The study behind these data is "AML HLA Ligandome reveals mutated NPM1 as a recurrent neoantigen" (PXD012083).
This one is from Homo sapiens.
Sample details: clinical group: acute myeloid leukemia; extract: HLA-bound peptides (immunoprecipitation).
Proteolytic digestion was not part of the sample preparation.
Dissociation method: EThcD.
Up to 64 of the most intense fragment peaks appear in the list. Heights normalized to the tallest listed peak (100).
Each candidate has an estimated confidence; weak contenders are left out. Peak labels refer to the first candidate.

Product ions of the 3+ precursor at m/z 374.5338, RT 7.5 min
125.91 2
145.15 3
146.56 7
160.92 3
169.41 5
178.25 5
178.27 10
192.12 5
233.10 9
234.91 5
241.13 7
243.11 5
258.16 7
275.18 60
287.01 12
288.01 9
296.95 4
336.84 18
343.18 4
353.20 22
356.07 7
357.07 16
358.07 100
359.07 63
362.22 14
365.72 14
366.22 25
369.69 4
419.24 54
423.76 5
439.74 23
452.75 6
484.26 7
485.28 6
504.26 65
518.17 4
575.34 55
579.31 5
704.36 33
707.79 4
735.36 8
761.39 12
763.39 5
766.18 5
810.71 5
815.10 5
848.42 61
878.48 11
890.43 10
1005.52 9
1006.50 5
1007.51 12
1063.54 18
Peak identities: 704.36 z5; 761.39 z6; 848.42 z7; 258.16 b2; 275.18 c2; 362.22 c3; 419.24 c4; 575.34 c5; 366.22 c6^2; 878.48 c7; 439.74 c7^2; 1007.51 c8; 504.26 c8^2; 241.13 b2-NH3; 353.20 precursor-CH4SO^3
Top candidate: TRSGRRM(+15.99)EL
Est. probability: 0.99
Modified residues: oxidation on M7; Precursor mass error: +2.2 ppm; Intensity explained: 53%; Bond coverage: 7 of 8; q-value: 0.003; Protein match: Lysosomal acid glucosylceramidase (GBA1, P04062); Order taken from the database: T1-R2